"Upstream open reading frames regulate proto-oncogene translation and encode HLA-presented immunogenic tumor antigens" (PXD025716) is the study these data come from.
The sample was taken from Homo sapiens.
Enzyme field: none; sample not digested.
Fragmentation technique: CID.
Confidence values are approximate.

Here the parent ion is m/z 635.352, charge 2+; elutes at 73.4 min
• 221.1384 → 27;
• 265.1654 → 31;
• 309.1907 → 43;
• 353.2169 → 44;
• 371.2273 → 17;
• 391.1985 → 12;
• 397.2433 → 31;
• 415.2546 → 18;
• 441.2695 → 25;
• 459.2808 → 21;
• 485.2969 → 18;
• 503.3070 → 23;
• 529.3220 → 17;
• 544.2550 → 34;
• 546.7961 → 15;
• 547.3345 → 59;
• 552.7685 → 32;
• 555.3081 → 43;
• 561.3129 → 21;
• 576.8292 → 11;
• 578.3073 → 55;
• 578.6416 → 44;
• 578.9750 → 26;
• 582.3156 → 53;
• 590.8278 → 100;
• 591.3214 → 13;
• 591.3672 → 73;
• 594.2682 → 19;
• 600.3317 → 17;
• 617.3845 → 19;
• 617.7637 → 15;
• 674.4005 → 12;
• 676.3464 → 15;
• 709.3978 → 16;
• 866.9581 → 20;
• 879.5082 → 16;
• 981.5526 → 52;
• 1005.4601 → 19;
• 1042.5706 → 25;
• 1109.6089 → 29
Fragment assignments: 391.1985 (b3), 546.7961 (b10-NH3^2+), 555.3081 (b10^2+), 561.3129 (b5), 582.3156 (b11-NH3^2+), 590.8278 (b11^2+), 709.3978 (y7), 879.5082 (y9), 981.5526 (b9), 1042.5706 (y10), 1109.6089 (b10)
Possible sequences:
1. NLYGLLHGLQAA (high, 99%)
PTMs: none | Bonds covered: 6 of 11 | Taxon: Homo sapiens | Neutral mass: 1268.689 Da